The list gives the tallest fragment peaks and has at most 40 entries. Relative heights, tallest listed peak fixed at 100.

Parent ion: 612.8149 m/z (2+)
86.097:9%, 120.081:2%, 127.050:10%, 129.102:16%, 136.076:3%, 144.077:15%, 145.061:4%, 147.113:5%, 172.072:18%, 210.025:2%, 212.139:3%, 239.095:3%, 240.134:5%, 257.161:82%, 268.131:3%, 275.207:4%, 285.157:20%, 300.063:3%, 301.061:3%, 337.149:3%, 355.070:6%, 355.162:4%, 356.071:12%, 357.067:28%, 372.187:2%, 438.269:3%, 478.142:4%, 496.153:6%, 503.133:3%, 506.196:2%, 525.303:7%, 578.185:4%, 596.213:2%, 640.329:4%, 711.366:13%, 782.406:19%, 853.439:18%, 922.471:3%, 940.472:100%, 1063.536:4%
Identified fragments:
147.11,y1 +K
275.21,y2 +K
438.27,y3 +Y
525.30,y4 +S
640.33,y5 +D
711.37,y6 +A
782.41,y7 +A
853.44,y8 +A
940.47,y9 +S
172.07,b1 +(cam)-N
285.16,b2 +L
372.19,b3 +S
129.10,y1-H2O
268.13,b2-NH3
355.16,b3-NH3
144.08,a1
257.16,a2
86.10,L/I immonium
136.08,Y immonium
Interpretation: (cam)-NLSAAADSYKK (prob. 0.85)
Calculated mass: 1223.6146 Da
From protein: Tetratricopeptide repeat-containing protein (SAMN05444388_105333, A0A1M5PDG3)
Species: Flavobacterium johnsoniae
Neutral mass: 1223.615 Da
Stretches of unproven order: none

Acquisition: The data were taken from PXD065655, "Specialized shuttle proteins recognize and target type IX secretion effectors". Sample: Flavobacterium johnsoniae. Sample details: strain: CJ1827 (streptomycin-resistant derivative of ATCC 17061); material: cell lysate; medium: Casitone Yeast Extract (CYE); extract: anti-GFP co-immunoprecipitation after DSSO cross-linking. The peptides result from digestion with trypsin. The instrument used was Q Exactive Plus. Processing: isotope clusters collapsed and converted to charge 1; other peaks left as measured.